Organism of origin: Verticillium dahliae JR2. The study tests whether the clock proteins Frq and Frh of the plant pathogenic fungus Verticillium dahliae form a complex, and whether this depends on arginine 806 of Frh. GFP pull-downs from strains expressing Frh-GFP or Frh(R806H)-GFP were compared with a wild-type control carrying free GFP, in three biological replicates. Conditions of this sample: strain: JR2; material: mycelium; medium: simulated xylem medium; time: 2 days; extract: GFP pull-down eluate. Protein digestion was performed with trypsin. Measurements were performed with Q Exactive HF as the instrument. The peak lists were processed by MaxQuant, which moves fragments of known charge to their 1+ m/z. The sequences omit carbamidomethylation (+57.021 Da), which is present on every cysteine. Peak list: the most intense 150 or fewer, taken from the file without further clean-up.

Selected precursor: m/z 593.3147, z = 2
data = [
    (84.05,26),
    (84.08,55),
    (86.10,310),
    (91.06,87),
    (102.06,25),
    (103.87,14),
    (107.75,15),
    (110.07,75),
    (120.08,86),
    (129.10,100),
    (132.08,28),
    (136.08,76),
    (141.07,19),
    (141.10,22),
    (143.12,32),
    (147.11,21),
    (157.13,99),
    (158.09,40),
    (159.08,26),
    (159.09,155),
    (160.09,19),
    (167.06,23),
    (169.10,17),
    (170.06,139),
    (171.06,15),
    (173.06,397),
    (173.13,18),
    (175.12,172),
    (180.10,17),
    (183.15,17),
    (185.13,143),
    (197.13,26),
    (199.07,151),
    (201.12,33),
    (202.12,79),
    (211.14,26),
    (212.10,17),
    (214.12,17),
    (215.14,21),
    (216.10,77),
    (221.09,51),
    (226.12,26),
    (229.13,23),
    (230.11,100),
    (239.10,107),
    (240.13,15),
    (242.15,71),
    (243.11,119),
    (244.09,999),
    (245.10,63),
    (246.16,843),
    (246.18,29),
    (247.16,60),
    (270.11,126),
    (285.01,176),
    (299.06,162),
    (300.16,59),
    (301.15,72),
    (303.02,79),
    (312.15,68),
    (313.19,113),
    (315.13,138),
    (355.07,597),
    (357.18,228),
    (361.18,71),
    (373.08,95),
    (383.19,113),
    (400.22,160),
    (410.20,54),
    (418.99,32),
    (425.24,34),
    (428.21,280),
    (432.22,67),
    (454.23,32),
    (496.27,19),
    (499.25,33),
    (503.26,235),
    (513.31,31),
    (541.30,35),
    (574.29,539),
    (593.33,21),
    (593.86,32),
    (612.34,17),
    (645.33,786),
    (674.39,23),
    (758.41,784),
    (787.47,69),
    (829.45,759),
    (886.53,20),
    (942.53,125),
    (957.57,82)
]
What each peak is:
175.12: y1 +R
246.16: y2 +A
361.18: y3 +D
432.22: y4 +A
503.26: y5 +A
574.29: y6 +A
645.33: y7 +A
758.41: y8 +L
829.45: y9 +A
942.53: y10 +L
173.06: b2 +DG
244.09: b3 +A
357.18: b4 +L
428.21: b5 +A
541.30: b6 +L
612.34: b7 +A
158.09: y1-NH3
229.13: y2-NH3
410.20: b5-H2O
216.10: a3
157.13: int AL-CO
185.13: int AL
214.12: int AAA
242.15: int GAL
313.19: int GALA
86.10: imm. L/I
245.10: b3 13C
247.16: y2 13C
Top hit: DGALALAAAADAR [confident]
Monoisotopic mass: 1184.6149 Da; Error: -0.1 ppm; Explained intensity: 64%; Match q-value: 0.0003; Measured neutral mass: 1184.615 Da; Residues the ladder does not order: D1-G2